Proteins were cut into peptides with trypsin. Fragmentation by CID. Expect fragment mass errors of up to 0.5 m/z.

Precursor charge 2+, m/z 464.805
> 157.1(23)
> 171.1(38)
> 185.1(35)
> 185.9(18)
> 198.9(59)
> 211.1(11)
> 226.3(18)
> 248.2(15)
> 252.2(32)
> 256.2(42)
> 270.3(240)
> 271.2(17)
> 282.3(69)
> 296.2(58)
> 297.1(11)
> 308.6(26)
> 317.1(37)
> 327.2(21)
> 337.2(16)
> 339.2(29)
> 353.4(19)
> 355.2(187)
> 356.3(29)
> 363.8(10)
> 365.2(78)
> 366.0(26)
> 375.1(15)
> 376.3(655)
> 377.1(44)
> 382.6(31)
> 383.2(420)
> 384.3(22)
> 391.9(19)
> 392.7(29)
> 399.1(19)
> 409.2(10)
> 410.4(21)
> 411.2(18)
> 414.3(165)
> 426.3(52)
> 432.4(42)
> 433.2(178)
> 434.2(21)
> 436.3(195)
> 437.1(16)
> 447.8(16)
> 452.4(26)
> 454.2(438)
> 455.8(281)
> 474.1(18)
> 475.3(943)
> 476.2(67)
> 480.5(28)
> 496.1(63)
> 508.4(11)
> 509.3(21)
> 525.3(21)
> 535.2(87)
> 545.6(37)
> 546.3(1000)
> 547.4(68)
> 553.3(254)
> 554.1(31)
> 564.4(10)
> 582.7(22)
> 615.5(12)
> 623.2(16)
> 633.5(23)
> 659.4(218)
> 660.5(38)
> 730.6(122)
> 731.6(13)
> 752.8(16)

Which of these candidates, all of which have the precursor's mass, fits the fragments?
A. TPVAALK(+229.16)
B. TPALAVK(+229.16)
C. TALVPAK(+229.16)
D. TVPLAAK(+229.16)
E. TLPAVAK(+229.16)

B = TPALAVK(+229.16). Counting the matched b and y ions gives 6 for A, 12 for B, 4 for C, 6 for D and 6 for E.

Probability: 0.99
Fragment assignments: {"a2": 171.1, "b3": 270.3, "a4": 355.2, "b4-H2O": 365.2, "y1": 376.3, "y1 iso1": 377.1, "b4": 383.2, "b4 iso1": 384.3, "y6++": 414.3, "a5": 426.3, "b5-H2O": 436.3, "b5-H2O iso1": 437.1, "b5": 454.2, "prec-H2O++": 455.8, "y2": 475.3, "y2 iso1": 476.2, "b6-H2O": 535.2, "y3": 546.3, "y3 iso1": 547.4, "b6": 553.3, "b6 iso1": 554.1, "y4": 659.4, "y4 iso1": 660.5, "y5": 730.6, "y5 iso1": 731.6}